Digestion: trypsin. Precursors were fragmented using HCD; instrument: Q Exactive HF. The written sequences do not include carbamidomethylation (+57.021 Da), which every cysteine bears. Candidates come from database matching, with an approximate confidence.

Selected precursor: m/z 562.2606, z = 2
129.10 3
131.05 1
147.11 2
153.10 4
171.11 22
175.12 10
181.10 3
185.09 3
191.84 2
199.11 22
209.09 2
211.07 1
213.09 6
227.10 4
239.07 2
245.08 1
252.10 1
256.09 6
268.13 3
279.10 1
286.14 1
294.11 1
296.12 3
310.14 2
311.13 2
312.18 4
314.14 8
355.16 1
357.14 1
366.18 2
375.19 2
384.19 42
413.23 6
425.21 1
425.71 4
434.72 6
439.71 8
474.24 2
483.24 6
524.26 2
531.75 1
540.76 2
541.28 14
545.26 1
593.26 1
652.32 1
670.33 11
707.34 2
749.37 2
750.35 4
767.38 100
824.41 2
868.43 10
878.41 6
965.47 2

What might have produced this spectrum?
(carb)-DPTPEQTHR
Confidence: 90%
Alternative assignments: none

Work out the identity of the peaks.
| m/z | ion |
|---|---|
| 175.12 | y1 |
| 312.18 | y2 |
| 413.23 | y3 |
| 541.28 | y4 |
| 670.33 | y5 |
| 767.38 | y6 |
| 384.19 | y6^2 |
| 868.43 | y7 |
| 434.72 | y7^2 |
| 965.47 | y8 |
| 483.24 | y8^2 |
| 256.09 | b2 |
| 357.14 | b3 |
| 524.26 | y4-17 |
| 652.32 | y5-18 |
| 749.37 | y6-18 |
| 750.35 | y6-17 |
| 375.19 | y6-18^2 |
| 425.71 | y7-18^2 |
| 474.24 | y8-18^2 |
| 131.05 | a1 |
| 171.11 | int. PT-28 |
| 181.10 | int. PT-18 |
| 199.11 | int. PT |
| 209.09 | int. PE-18 |
| 227.10 | int. PE |
| 355.16 | int. PEQ |
| 425.21 | int. PTPE |

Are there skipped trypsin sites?
No missed cleavages.